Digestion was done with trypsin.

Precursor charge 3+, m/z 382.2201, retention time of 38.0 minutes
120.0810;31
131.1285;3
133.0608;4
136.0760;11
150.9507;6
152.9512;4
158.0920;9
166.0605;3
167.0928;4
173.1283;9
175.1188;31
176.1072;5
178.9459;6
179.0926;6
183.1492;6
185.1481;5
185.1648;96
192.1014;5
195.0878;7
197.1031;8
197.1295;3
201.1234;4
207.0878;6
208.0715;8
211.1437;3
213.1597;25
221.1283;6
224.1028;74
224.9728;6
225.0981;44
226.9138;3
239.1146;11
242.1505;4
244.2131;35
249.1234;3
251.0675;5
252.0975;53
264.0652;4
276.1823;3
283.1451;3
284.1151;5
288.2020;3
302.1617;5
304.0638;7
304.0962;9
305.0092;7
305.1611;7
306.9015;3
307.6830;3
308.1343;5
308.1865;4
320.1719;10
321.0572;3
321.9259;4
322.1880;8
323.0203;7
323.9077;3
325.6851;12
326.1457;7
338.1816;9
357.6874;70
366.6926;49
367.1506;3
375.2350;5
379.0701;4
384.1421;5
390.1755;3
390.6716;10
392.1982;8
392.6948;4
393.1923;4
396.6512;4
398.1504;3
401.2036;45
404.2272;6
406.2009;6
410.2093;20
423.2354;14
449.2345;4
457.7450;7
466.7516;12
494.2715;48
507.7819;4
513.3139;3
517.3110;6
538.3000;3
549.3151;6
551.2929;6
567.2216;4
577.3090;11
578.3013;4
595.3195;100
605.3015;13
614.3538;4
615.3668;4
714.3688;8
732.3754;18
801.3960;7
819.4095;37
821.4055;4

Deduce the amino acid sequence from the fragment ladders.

The precursor ion (m/z 382.2201, charge 3+) has a neutral mass of 1143.638 Da.

The y series goes from the C-terminus, and its starting value is water plus a proton (19.018):
y1 175.1188: +156.1010 = R
y2 322.1880: +147.0692 = F
y3 423.2354: +101.0474 = T
y4 494.2715: +71.0361 = A
y5 595.3195: +101.0480 = T
y6 732.3754: +137.0559 = H
y7 819.4095: +87.0341 = S
Difference between MH+ and the last y ion: 325.24 = a gap (residues unknown)

Result: [gap 325.24]SHTATFR, incomplete where a mass is shown.

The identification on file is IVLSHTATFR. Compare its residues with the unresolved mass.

- IVL: calculated 325.237, observed 325.24
Whole peptide: calculated 1143.640 Da, measured 1143.638.

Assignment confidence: almost certain
Assignments: imm F at 120.08; y1-NH3 at 158.09; internal LS-CO at 173.13; y1 at 175.12; a2 at 185.16; internal SH-CO at 197.10; internal LS at 201.12; internal SH-H2O at 207.09; b2 at 213.16; internal TF-CO at 221.13; internal SH at 225.10; internal HT at 239.11; internal TF at 249.12; y2-NH3 at 305.16; internal SHT-H2O at 308.13; internal LSH-H2O at 320.17; y2 at 322.19; internal SHT at 326.15; internal LSH at 338.18; y6-H2O(2+) at 357.69; y6(2+) at 366.69; y7-H2O(2+) at 401.20; y7(2+) at 410.21; y3 at 423.24; y8-H2O(2+) at 457.75; y8(2+) at 466.75; y4 at 494.27; y5-H2O at 577.31; y5 at 595.32; y6-H2O at 714.37; y6 at 732.38; y7-H2O at 801.40; y7 at 819.41